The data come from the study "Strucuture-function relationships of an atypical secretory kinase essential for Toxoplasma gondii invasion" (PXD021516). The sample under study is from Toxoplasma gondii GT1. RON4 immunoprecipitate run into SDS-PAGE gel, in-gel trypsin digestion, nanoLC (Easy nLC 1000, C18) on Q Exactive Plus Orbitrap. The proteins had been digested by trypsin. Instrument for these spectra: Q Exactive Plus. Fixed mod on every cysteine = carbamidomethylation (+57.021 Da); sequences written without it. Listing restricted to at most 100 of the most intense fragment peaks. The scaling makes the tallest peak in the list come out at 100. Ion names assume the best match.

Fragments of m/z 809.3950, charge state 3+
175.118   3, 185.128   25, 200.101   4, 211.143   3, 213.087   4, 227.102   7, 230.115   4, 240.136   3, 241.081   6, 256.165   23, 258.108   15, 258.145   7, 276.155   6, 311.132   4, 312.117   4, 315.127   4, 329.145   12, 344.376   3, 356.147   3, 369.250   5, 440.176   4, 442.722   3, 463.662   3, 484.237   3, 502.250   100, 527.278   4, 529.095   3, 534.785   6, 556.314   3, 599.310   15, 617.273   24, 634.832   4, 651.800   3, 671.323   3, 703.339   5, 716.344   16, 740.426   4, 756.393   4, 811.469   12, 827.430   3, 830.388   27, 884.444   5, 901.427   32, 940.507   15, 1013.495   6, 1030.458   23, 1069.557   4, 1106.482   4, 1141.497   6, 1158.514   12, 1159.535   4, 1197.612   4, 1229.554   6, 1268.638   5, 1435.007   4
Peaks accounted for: y2+ 276.155, y4+ 502.250, y5+ 617.273, y6+ 716.344, y7+ 830.388, y8+ 901.427, y9+ 1030.458, y10+ 1158.514, y11+ 1229.554, b2+ 185.128, b3+ 256.165, b4+ 369.250, b7+ 740.426, b8+ 811.469, b9+ 940.507, b10++ 534.785, b11+ 1197.612, b11++ 599.310, b12+ 1268.638, b12++ 634.832, y2-H2O+ 258.145, y4-H2O+ 484.237, y10-NH3+ 1141.497, internal QA 200.101, internal DP 213.087, internal PE 227.102, internal EQ-CO 230.115, internal EQ 258.108, internal QAE-H2O 311.132, internal DQA 315.127, internal QAE 329.145, internal PEE 356.147
Ranked matches:
  LAALKDQAEQEAQEANVDPEEK - 0.99
Mods: none | Formula: C101H164N28O41 | Monoisotopic mass: 2425.1609 Da | Explained intensity: 83% | Backbone bonds with an ion: 16 of 21 | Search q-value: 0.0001 | Species: Toxoplasma gondii | Observed mass: 2425.163 Da | Residues the ladder does not order: L1-A2, K5-Q7, P19-E20, E21-K22